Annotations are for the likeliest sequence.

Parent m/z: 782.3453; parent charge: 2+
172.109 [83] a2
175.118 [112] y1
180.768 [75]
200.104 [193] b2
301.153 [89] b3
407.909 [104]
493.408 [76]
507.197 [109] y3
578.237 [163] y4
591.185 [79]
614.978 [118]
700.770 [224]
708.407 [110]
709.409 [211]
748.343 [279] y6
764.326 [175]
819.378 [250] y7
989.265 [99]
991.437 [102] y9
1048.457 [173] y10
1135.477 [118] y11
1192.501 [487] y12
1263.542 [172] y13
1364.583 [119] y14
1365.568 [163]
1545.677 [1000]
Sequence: QATAGSGGDAGLAC[Carbamidomethyl]D[Carbamidomethyl]R
Confidence: fairly high, 90%
Not ruled out: none
Modifications: carbamidomethylation on C14 and carbamidomethylation on D15
Elemental formula: C59H98N22O26S
Calculated monoisotopic mass: 1562.6743 Da
Error: +1.1 ppm
Intensity explained: 50%
Backbone bonds with an ion: 11 of 15
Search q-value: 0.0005
From protein: Transaldolase (tal, Q9I047)
Species: Pseudomonas aeruginosa
Order taken from the database: Q1-A2, G8-D9, G11-L12, C14-D15

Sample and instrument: Organism: Pseudomonas aeruginosa BWHPSA046. Sample conditions: strain: PAO1; material: total cell lysate; extract: streptavidin enrichment of desthiobiotin-clicked proteins. Proteolytic enzyme: trypsin. Instrument | Q Exactive Plus. Fragment m/z values are singly charged equivalents where a charge could be assigned, and as recorded otherwise.